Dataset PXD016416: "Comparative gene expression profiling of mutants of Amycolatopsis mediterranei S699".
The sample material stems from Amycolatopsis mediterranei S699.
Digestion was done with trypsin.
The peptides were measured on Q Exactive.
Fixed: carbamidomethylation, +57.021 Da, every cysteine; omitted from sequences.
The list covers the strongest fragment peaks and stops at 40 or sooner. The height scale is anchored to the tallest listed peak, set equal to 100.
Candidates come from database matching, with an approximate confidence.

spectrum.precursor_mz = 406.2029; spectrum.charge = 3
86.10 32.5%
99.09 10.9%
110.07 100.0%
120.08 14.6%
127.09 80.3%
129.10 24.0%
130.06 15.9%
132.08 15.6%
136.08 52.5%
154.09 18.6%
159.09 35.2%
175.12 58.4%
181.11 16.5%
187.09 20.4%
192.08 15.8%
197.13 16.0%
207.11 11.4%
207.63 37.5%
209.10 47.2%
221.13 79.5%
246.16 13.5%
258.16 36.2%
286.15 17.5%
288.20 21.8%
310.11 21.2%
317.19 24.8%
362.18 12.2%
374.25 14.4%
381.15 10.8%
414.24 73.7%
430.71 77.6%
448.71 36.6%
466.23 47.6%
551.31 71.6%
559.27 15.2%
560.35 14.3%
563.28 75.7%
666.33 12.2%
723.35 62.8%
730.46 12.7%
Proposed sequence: VWAHGDHPAAR (0.99)
Elemental formula: C54H77N19O14 | Theoretical neutral mass: 1215.5897 Da | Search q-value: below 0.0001 | From protein: Mycothiol acetyltransferase (mshD, A0A9R0P7L9) | Protein positions: 108-118 | Taxon: Amycolatopsis mediterranei | Observed mass: 1215.587 Da | Order not shown by the fragments: none
Annotated peaks: 175.12 [y1]; 246.16 [y2]; 317.19 [y3]; 414.24 [y4]; 207.63 [y4^2+]; 551.31 [y5]; 666.33 [y6]; 723.35 [y7]; 362.18 [y7^2+]; 430.71 [y8^2+]; 466.23 [y9^2+]; 559.27 [y10^2+]; 286.15 [b2]; 258.16 [a2]; 181.11 [AH-CO internal]; 209.10 [AH internal]; 310.11 [HGD internal]; 381.15 [AHGD internal]; 110.07 [imm. H]; 159.09 [imm. W]